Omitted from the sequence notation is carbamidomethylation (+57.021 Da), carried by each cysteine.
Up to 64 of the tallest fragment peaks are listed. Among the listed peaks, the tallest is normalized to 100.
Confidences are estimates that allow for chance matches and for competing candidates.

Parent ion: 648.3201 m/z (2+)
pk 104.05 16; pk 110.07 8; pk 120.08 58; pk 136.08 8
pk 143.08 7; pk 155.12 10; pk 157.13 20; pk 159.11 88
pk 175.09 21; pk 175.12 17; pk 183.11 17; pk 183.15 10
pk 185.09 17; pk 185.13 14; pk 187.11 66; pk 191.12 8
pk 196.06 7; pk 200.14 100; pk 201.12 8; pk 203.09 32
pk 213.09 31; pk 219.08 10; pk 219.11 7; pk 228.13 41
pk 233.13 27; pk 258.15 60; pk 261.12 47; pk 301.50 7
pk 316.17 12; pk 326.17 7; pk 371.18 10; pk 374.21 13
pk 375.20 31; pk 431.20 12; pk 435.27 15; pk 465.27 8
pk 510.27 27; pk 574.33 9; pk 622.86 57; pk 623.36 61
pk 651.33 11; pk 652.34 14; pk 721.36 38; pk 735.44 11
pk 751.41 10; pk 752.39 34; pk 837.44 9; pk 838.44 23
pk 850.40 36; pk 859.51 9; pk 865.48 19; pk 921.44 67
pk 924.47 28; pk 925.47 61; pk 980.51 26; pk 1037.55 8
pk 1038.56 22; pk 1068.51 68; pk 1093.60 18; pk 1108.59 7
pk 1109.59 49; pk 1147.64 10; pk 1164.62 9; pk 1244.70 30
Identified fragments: 175.12: y1 | 435.27: y3 | 721.36: y6 | 850.40: y7 | 921.44: y8 | 1068.51: y9 | 228.13: b2 | 375.20: b3 | 200.14: a2 | 120.08: imm(F)
Plausible peptides:
1. NLFAEGNDLFR | secure
Elemental formula: C58H86N16O18
Precursor error: -3.8 ppm
Intensity explained: 29%
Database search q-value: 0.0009

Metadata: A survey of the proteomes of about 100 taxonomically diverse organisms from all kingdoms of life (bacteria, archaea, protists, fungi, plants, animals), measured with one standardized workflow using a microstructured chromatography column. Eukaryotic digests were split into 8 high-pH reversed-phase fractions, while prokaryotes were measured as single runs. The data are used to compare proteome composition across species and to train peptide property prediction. Experimental condition: organism: Gallus gallus; fraction: high-pH fraction 7. Protease for the digest: trypsin. The spectra come from Q Exactive, and fragmentation was by HCD.